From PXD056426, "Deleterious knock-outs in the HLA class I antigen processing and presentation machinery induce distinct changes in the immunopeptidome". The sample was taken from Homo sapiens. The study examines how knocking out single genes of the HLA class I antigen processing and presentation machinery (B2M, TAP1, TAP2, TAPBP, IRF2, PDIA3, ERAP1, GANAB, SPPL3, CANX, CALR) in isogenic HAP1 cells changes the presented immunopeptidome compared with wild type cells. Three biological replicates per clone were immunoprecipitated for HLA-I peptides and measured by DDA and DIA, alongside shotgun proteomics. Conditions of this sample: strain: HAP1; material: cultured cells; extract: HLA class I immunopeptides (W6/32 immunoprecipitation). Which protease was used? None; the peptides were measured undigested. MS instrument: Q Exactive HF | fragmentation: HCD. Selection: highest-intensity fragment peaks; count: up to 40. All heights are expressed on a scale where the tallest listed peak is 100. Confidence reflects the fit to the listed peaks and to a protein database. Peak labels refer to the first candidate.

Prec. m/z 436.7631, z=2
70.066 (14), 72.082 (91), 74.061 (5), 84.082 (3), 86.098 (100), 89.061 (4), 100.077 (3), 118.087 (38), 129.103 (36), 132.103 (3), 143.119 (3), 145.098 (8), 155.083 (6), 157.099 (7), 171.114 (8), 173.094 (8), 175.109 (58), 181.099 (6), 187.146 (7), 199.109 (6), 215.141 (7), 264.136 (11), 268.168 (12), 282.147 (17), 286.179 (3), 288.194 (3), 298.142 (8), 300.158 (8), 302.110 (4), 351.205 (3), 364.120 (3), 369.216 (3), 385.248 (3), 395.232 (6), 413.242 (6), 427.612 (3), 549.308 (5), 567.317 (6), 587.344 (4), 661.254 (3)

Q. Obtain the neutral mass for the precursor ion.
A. Subtract 1.00728 from the m/z and multiply the result by 2: 871.512 Da.

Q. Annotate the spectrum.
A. 70.066 is immonium P; 72.082 is immonium V; 74.061 is immonium T; 86.098 is immonium L/I; 100.077 is y1-H2O; 118.087 is y1; 143.119 is LG-CO internal; 145.098 is a2; 155.083 is b2-H2O; 157.099 is y2-H2O; 171.114 is LG internal; 173.094 is b2; 175.109 is y2; 181.099 is PT-H2O internal; 187.146 is TL-CO internal; 199.109 is PT internal; 215.141 is TL internal; 268.168 is b3-H2O; 282.147 is PTT-H2O internal; 286.179 is b3; 288.194 is y3; 300.158 is PTT internal; 413.242 is TLPT internal; 567.317 is b6-H2O; 587.344 is y6

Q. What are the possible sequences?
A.
  ATLPTTLGV, 99%